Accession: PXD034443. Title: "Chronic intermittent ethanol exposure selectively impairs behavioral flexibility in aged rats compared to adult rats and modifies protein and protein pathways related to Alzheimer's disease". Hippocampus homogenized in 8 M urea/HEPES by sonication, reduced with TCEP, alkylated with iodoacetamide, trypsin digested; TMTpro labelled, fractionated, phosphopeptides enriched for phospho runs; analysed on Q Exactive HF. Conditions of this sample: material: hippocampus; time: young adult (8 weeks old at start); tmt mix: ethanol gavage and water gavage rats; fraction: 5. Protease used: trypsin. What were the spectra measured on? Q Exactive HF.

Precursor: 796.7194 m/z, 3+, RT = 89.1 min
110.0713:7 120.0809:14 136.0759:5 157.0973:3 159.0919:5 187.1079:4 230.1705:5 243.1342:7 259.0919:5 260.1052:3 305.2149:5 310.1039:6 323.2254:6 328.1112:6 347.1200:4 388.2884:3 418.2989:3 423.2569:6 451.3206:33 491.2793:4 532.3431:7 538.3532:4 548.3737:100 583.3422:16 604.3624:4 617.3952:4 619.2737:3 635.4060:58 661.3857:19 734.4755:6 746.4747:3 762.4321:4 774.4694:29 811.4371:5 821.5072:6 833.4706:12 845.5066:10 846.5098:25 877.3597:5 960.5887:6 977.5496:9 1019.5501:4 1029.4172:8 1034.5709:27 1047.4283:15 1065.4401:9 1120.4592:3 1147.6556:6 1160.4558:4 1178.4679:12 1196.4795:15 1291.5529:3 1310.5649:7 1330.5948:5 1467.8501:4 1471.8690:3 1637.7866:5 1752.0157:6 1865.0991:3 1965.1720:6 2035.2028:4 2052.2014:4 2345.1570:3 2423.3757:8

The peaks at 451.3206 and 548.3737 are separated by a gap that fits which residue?
The peaks are 97.0531 apart, matching proline (P) with residue mass 97.0528.

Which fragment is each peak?
y2 (548.3737), y3 (635.4060), y1 (451.3206), b10-H2O (1047.4283), b11 (1196.4795), imm F (120.0809), b11-H2O (1178.4679), b10 (1065.4401), int LE (243.1342), y5 (821.5072), y4 (734.4755), b8 (877.3597), tag ion (305.2149), int EE (259.0919), y3-H2O (617.3952), int SV (187.1079), b12-H2O (1291.5529), b6 (619.2737)

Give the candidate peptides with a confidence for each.
1) FGLEGDEESTMLEESVSPK(+304.21) [0.99]